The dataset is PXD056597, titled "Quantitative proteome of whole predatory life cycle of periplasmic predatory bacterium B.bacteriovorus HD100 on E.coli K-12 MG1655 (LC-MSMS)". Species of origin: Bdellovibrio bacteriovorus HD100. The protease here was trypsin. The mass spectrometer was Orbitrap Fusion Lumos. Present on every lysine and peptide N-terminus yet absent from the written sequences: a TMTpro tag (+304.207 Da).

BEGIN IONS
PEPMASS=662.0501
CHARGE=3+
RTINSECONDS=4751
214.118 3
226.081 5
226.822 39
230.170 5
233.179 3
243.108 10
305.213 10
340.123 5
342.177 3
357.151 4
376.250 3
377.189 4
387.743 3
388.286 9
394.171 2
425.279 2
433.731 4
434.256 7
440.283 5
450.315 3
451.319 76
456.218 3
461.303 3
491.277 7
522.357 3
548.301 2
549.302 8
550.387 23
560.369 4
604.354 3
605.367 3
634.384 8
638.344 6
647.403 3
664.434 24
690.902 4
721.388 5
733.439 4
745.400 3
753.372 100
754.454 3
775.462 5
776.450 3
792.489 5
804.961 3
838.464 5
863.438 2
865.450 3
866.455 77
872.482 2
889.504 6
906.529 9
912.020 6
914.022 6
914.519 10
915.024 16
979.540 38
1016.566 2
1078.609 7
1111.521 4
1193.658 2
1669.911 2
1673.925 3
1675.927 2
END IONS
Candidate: EGFDLLVNQNVK
Confidence: 0.99
Mods: only the fixed ones | Error: -0.1 ppm | Bond coverage: 11 of 11 | Source protein: DUF218 domain-containing protein (Bd1767, Q6MM75) | Protein's organism: Bdellovibrio bacteriovorus | Observed mass: 1983.128 Da | Residues whose order the peaks leave open: none
Fragment matches: 451.319: y1; 550.387: y2; 664.434: y3; 792.489: y4; 906.529: y5; 434.256: b1; 491.277: b2; 638.344: b3; 753.372: b4; 866.455: b5; 979.540: b6; 1078.609: b7; 647.403: y3-NH3; 775.462: y4-NH3; 889.504: y5-NH3; 838.464: a5; 214.118: int VN; 243.108: int NQ; 342.177: int VNQ; 357.151: int NQN; 440.283: int LLVN; 456.218: int VNQN; 305.213: tag ion